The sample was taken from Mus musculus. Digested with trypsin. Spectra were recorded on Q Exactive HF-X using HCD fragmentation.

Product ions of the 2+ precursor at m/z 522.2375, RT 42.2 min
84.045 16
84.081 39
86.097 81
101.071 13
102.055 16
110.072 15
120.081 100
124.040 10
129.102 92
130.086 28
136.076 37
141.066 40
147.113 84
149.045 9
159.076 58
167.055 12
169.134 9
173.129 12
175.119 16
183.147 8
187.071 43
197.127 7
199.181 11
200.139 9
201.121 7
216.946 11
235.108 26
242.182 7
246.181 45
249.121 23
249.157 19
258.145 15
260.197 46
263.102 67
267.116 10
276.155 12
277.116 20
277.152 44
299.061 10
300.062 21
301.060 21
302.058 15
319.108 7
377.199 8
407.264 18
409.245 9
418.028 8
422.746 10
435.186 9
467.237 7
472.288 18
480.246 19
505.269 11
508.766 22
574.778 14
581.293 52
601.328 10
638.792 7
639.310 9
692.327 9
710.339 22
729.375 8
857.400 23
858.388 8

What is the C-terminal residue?
Lysine [K].

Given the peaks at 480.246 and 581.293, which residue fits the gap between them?
The spacing of 101.047 matches threonine (T), whose residue mass is 101.048.

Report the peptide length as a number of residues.
Length: 9 residues.

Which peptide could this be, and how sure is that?
1. GEFETGFEK 99%

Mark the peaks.
147.113: y1+ +K, 276.155: y2+ +E, 480.246: y4+ +GF, 581.293: y5+ +T, 710.339: y6+ +E, 857.400: y7+ +F, 187.071: b2+ +GE, 129.102: y1-H2O+, 130.086: y1-NH3+, 258.145: y2-H2O+, 692.327: y6-H2O+, 159.076: a2+, 435.186: internal FETG, 84.045: E-H2O immonium, 84.081: K-NH3 immonium, 102.055: E immonium, 120.081: F immonium

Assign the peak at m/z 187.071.
The peak at m/z 187.071 belongs to b2+, i.e. the first 2 residues (GE), charge 1+.

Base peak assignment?
The signal at m/z 120.081 corresponds to F immonium, namely the immonium ion of phenylalanine.

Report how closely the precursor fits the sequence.
From the calculated m/z, 522.2376, an error of -0.3 ppm follows.